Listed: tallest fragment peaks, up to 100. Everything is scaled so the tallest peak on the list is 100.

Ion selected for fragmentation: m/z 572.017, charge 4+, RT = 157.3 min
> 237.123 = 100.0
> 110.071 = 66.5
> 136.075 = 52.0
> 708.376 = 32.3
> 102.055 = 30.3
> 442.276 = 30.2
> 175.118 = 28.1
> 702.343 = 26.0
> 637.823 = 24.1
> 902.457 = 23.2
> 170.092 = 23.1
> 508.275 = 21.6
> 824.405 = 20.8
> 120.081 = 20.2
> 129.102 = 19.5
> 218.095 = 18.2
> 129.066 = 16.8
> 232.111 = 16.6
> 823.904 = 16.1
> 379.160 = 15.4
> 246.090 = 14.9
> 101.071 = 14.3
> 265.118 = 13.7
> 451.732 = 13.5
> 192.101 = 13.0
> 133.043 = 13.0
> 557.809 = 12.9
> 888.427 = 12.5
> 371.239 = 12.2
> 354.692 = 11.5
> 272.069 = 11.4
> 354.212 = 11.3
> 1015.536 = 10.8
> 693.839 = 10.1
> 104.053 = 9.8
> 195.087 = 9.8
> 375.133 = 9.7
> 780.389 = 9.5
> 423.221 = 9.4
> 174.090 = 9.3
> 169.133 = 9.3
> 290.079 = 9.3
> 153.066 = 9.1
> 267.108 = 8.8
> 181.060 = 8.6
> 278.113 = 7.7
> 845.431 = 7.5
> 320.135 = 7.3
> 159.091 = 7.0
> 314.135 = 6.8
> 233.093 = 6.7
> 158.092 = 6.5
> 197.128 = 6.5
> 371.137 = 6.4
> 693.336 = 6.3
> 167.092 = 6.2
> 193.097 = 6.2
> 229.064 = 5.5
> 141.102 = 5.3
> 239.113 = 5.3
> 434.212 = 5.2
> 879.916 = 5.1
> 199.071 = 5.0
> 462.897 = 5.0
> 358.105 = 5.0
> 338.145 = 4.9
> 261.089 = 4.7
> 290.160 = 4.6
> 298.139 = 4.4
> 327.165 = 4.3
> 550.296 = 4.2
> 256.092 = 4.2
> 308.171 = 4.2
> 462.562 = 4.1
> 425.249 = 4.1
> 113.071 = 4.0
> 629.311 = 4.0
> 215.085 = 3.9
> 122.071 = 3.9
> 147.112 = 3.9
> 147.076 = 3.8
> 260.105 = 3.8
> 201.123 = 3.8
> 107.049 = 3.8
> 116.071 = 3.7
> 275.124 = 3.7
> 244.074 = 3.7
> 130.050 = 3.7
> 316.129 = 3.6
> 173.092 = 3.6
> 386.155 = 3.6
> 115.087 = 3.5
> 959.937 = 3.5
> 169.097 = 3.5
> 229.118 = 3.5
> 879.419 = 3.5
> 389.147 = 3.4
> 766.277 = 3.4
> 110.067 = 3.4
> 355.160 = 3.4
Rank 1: TYNMESGVEC[Carbamidomethyl]VLGHHEAPVR
ID confidence: near certain
Cleavages seen: 15 of 19; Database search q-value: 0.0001; Precursor neutral mass: 2284.039 Da; Stretches of unproven order: T1-Y2, G7-V8, H15-E16, P18-V19
Peak identities: 102.055 is E immonium; 104.053 is M immonium; 110.071 is H immonium; 133.043 is C(cam) immonium; 136.075 is Y immonium; 141.102 is AP-CO internal; 158.092 is y1-NH3; 167.092 is GH-CO internal; 169.097 is AP internal; 169.133 is PV-CO internal; 175.118 is y1; 195.087 is GH internal; 197.128 is PV internal; 201.123 is VE-CO internal; 218.095 is NM-CO internal; 229.118 is VE internal; 232.111 is C[Carbamidomethyl]V-CO internal; 233.093 is ME-CO internal; 237.123 is a2; 239.113 is HE-CO internal; 246.090 is NM internal; 260.105 is C[Carbamidomethyl]V internal; 261.089 is ME internal; 265.118 is b2; 267.108 is HE internal; 272.069 is EC[Carbamidomethyl]-H2O internal; 275.124 is HH internal; 278.113 is YN internal; 290.079 is EC[Carbamidomethyl] internal; 298.139 is EAP internal; 308.171 is LGH internal; 320.135 is HEA-H2O internal; 338.145 is HEA internal; 354.212 is y3-NH3; 354.692 is y6++; 371.137 is VEC[Carbamidomethyl]-H2O internal; 371.239 is y3; 375.133 is NME internal; 379.160 is b3; 389.147 is VEC[Carbamidomethyl] internal; 423.221 is y7++; 425.249 is y4-NH3; 442.276 is y4; 451.732 is y8++; 508.275 is y9++; 557.809 is y10++; 629.311 is y11-NH3++; 637.823 is y11++; 693.336 is y12-H2O++; 693.839 is y12-H2O++ iso1; 702.343 is y12++; 708.376 is y6; 780.389 is y14++; 823.904 is y15++; 824.405 is y15++ iso1; 845.431 is y7; 879.419 is y16-H2O++; 879.916 is y16-NH3++; 888.427 is y16++; 902.457 is y8; 1015.536 is y9

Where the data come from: Species sampled: Brugia malayi. The sample: material: whole worms; time: adult male; treatment: PNGase F deglycosylation in 18O water; extract: total tryptic peptides (no enrichment). The proteins had been digested by trypsin. Spectra were acquired on Q Exactive.